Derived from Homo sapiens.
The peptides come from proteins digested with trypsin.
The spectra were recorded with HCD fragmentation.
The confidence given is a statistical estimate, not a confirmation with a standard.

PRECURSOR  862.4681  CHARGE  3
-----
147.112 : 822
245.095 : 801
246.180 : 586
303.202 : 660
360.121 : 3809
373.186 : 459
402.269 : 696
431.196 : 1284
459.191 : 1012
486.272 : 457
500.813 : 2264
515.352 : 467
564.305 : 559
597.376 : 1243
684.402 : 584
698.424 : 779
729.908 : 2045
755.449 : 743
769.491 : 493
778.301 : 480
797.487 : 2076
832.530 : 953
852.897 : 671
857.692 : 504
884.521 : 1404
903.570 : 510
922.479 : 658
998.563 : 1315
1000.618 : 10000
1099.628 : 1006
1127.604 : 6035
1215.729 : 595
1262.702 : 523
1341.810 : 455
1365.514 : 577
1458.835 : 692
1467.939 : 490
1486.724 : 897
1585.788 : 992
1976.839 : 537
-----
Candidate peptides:
- DLRLVSISNEPM[Oxidation]DVPAGFLLVGVK	0.99
Formula: C116H193N29O35S; Calculated monoisotopic mass: 2584.3935 Da; Mass error: -4.2 ppm; Source protein: Protein GREB1 (GREB1, Q4ZG55); Location: 100-123; Species: Homo sapiens; Measured neutral mass: 2584.382 Da
Interpreted peaks: y1+ (147.112) | internal PM[Oxidation] (245.095) | y2+ (246.180) | y3+ (303.202) | internal PM[Oxidation]D (360.121) | internal PAGF (373.186) | y4+ (402.269) | internal PM[Oxidation]DV (459.191) | internal PAGFL (486.272) | y10++ (500.813) | y5+ (515.352) | b10++ (564.305) | b5+ (597.376) | b6+ (684.402) | y14++ (729.908) | a7+ (769.491) | b7+ (797.487) | y8+ (832.530) | b8+ (884.521) | y9+ (903.570) | b9+ (998.563) | y10+ (1000.618) | b10+ (1127.604) | b13+ (1486.724) | b14+ (1585.788)